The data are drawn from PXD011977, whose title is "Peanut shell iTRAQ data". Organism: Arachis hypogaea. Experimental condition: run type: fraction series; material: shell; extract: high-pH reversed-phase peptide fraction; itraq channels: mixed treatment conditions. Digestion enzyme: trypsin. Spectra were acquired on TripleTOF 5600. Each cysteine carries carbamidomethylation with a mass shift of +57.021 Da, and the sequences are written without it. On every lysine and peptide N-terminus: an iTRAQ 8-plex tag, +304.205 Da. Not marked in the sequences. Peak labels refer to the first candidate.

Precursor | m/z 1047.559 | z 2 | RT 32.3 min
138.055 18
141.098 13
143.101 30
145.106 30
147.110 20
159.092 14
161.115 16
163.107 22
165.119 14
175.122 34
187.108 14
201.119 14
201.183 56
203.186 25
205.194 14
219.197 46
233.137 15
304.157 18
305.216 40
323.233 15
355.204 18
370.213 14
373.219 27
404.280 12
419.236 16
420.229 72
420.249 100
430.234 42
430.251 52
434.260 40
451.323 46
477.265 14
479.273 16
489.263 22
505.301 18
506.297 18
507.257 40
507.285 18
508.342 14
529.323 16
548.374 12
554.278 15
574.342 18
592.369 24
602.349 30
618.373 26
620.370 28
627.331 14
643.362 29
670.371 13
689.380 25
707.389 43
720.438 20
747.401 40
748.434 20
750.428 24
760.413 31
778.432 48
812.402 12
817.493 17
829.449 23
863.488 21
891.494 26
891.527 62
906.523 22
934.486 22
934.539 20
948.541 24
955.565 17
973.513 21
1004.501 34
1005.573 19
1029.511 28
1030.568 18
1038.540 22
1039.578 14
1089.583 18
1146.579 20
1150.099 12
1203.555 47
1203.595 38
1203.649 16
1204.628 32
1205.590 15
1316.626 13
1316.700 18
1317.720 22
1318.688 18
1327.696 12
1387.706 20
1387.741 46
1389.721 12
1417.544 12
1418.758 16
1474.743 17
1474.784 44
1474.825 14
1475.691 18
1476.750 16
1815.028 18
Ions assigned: [(175.122, "y1+ +R"), (430.234, "y4+ +PTG"), (529.323, "y5+ +V"), (643.362, "y6+ +N"), (829.449, "y7+ +W"), (1146.579, "y10+ +GPY"), (1203.595, "y11+ +G"), (1316.700, "y12+ +I"), (1387.706, "y13+ +A"), (1474.743, "y14+ +S"), (420.249, "b1+ +D"), (507.285, "b2+ +S"), (620.370, "b3+ +I"), (707.389, "b4+ +S"), (778.432, "b5+ +A"), (891.494, "b6+ +I"), (948.541, "b7+ +G"), (1005.573, "b8+ +G"), (812.402, "y7-NH3+"), (489.263, "b2-H2O+"), (602.349, "b3-H2O+"), (689.380, "b4-H2O+"), (760.413, "b5-H2O+"), (479.273, "a2+"), (592.369, "a3+"), (1038.540, "p-H2O++"), (159.092, "immonium W"), (305.216, "tag ion")]
Suggested sequence: DSISAIGGPYWNVPTGR
Reliability: high
PTMs: only the fixed ones; Matched intensity: 32%; Bond coverage: 13 of 16; Taxon: Arachis hypogaea; Residues the ladder does not order: P9-Y10, P14-G16